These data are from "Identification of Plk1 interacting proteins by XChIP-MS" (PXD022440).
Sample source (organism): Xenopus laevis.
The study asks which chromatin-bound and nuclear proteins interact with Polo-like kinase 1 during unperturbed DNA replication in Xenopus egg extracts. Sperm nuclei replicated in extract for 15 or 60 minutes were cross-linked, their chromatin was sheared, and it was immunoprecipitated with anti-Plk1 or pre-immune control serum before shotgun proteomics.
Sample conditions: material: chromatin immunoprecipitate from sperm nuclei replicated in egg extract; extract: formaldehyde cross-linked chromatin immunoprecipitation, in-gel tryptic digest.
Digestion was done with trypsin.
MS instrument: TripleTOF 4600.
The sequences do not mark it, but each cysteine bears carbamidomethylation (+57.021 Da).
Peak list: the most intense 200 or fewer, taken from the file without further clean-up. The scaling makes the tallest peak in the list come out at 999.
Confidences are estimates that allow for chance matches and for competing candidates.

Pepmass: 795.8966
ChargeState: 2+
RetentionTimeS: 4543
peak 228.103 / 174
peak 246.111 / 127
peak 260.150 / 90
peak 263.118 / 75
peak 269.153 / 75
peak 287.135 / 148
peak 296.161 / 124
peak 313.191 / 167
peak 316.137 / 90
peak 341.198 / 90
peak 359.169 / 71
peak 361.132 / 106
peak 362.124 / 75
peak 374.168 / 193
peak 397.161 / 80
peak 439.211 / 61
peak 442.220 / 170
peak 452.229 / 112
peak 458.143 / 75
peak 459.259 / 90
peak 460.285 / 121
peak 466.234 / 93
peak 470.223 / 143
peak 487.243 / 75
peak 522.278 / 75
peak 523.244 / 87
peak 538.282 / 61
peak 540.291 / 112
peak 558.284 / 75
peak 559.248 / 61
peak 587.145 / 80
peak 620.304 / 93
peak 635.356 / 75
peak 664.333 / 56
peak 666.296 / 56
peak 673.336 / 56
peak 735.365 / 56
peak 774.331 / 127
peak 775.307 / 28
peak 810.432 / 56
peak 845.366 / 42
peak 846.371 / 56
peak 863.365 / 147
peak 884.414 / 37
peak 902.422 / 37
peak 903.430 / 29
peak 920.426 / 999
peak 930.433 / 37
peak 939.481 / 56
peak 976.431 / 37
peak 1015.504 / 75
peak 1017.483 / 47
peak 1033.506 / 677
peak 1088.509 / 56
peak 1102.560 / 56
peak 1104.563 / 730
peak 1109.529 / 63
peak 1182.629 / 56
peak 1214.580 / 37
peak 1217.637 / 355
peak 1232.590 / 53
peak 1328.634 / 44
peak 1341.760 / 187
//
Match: SSAQLALGENCEALK
Est. probability: 99%
Mods: only the fixed ones | Elemental formula: C65H111N19O25S | Matched intensity: 61% | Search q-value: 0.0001 | Residues the ladder does not order: S1-A3, G8-N10, E12-K15
Fragment annotation: y4 (460.285) | y5 (620.304) | y8 (920.426) | y9 (1033.506) | y10 (1104.563) | y11 (1217.637) | y12^2+ (673.336) | b3 (246.111) | b4 (374.168) | b5 (487.243) | b6 (558.284) | y7-18 (845.366) | y7-17 (846.371) | y8-18 (902.422) | y9-18 (1015.504) | y12-17 (1328.634) | y12-18^2+ (664.333) | b3-18 (228.103) | b5-17 (470.223) | b6-18 (540.291) | a5 (459.259) | int SAQ (287.135) | int AQL (313.191) | y8-18 13C (903.430)